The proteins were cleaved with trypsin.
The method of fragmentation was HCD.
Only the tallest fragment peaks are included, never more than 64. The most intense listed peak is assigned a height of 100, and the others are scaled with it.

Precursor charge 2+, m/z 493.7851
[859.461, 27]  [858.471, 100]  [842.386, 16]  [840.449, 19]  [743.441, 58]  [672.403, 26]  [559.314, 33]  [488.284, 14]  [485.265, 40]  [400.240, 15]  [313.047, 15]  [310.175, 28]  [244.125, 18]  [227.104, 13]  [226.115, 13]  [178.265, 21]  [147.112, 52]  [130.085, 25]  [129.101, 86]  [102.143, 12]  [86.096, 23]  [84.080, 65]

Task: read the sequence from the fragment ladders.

The precursor's neutral mass is 985.556 Da, given m/z 493.7851 and charge 2+.

Series: y; read from: C-terminus; start: water plus a proton (19.018):
y1 147.112: +128.094 = K
y ion 488.284: +341.172 = residues left unassigned
y ion 559.314: +71.030 = A
y ion 672.403: +113.089 = L/I
y ion 743.441: +71.038 = A
y ion 858.471: +115.030 = D
From the last y ion to the whole peptide (MH+): 128.09 = K

With a proton (1.007) as the starting point, the b ladder from the N-terminus reads:
b2 244.125: +243.118 = a gap that may be D + K, or G + W, or R + S (this step gives no order)
b ion 840.449: +596.324 = residues left unassigned
Between the last b ion and the whole peptide (MH+ - H2O): 128.10 = K

Putting the steps together: KDALA{341.172}K. This is not a full sequence. L stands for leucine or isoleucine, which have the same mass.

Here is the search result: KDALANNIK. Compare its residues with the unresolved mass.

341.172 = NNI (calculated 341.170)
The whole peptide comes to 985.556 Da, against 985.556 measured.

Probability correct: 0.99
Marked peaks: 858.471 [y8] | 129.101 [y1-H2O] | 84.080 [imm K-NH3] | 743.441 [y7] | 147.112 [y1] | 485.265 [p-NH3++] | 559.314 [y5] | 672.403 [y6] | 130.085 [y1-NH3] | 86.096 [imm L/I] | 840.449 [b8] | 244.125 [b2] | 488.284 [y4] | 227.104 [b2-NH3] | 226.115 [b2-H2O]